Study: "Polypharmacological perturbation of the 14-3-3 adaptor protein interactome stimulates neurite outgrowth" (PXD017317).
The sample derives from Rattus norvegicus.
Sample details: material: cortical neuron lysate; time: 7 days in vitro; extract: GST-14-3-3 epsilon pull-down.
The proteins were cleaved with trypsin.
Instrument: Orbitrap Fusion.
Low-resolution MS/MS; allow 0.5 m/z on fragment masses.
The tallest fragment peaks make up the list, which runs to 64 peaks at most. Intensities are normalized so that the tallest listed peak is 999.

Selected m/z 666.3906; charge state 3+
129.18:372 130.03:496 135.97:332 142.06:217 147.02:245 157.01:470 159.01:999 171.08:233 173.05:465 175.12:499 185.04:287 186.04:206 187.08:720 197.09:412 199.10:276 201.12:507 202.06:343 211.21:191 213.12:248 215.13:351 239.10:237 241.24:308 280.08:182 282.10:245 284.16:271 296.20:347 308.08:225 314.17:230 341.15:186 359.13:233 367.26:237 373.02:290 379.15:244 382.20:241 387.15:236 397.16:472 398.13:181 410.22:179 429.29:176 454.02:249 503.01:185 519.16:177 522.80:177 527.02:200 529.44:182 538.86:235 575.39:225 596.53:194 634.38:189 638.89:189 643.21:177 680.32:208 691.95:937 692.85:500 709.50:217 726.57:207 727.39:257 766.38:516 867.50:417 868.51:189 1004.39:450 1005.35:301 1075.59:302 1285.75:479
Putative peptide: LTVTISPPLAHTGPGPVLAR [99%]
Mods: none; Theoretical neutral mass: 1996.1469 Da; Precursor mass error: +1.5 ppm; Intensity explained: 39%; Bond coverage: 10 of 19; Protein: Hormone-sensitive lipase (Lipe, P15304); Residues whose order the peaks leave open: L1-T2, T4-S6, P8-L9, P14-A19
Matched peaks:
129.18 372 ?
130.03 496 ?
135.97 332 ?
142.06 217 ?
147.02 245 ?
157.01 470 y1-H2O+
159.01 999 ?
171.08 233 ?
173.05 465 ?
175.12 499 y1+
185.04 287 ?
186.04 206 ?
187.08 720 a2+
197.09 412 b2-H2O+
199.10 276 ?
201.12 507 ?
202.06 343 ?
211.21 191 ?
213.12 248 ?
215.13 351 b2+
239.10 237 ?
241.24 308 ?
280.08 182 ?
282.10 245 ?
284.16 271 ?
296.20 347 b3-H2O+
308.08 225 ?
314.17 230 b3+
341.15 186 y3-H2O+
359.13 233 ?
367.26 237 ?
373.02 290 ?
379.15 244 ?
382.20 241 ?
387.15 236 ?
397.16 472 y12+++ or b4-H2O+
398.13 181 ?
410.22 179 ?
429.29 176 y13+++
454.02 249 ?
503.01 185 y10++
519.16 177 ?
522.80 177 ?
527.02 200 ?
529.44 182 y11-H2O++
538.86 235 ?
575.39 225 ?
596.53 194 ?
634.38 189 y13-H2O++
638.89 189 ?
643.21 177 y13++
680.32 208 ?
691.95 937 y14++
692.85 500 ?
709.50 217 y7+
726.57 207 y15-H2O++
727.39 257 ?
766.38 516 y8+
867.50 417 y9+
868.51 189 y9+ 13C
1004.39 450 ?
1005.35 301 ?
1075.59 302 y11+
1285.75 479 y13+